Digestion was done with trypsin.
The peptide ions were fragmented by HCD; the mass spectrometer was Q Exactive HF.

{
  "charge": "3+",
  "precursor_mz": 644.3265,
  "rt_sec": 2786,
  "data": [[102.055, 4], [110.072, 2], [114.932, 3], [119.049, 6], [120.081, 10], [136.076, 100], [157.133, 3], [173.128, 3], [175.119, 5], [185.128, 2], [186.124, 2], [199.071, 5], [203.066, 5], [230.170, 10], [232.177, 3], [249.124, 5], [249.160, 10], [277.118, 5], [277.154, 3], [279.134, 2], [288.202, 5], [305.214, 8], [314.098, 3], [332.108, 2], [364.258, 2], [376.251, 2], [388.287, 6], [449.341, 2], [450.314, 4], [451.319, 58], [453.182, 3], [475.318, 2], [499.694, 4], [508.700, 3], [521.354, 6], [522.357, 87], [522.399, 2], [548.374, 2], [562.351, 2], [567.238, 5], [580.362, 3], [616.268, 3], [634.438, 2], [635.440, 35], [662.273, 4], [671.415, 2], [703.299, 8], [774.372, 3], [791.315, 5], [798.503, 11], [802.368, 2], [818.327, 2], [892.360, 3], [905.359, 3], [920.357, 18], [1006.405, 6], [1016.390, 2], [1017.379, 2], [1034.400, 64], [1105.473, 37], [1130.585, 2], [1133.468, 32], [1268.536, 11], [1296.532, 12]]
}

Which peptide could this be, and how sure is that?
[+42.0106]-SSDSSREENVYLAK[+304.2071] - almost certain

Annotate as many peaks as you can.
a1 at 102.055 | Y immonium at 136.076 | internal-LA-CO at 157.133 | internal-LA at 185.128 | b2-H2O at 199.071 | internal-SD at 203.066 | internal-YL-CO at 249.160 | internal-YL at 277.154 | intact tag at 305.214 | b3-H2O at 314.098 | b3 at 332.108 | y1 at 451.319 | b9-H2O^2+ at 508.700 | y2 at 522.357 | b10^2+ at 567.238 | y3 at 635.440 | b6 at 662.273 | b7 at 791.315 | y4 at 798.503 | a8 at 892.360 | b8 at 920.357 | a9 at 1006.405 | b9-H2O at 1016.390 | b9-NH3 at 1017.379 | b9 at 1034.400 | a10 at 1105.473 | b10 at 1133.468 | a11 at 1268.536 | b11 at 1296.532

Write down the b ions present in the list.
b3, b6, b7, b8, b9, b10 and b11.

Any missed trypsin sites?
missed=1; after R6.

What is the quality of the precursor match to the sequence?
The theoretical value, m/z 644.3274, yields a relative error of -1.4 ppm.

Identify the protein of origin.
14-3-3-like protein GF14 upsilon (GRF5, P42645), residues 2 to 15 (shared; other genes: 2).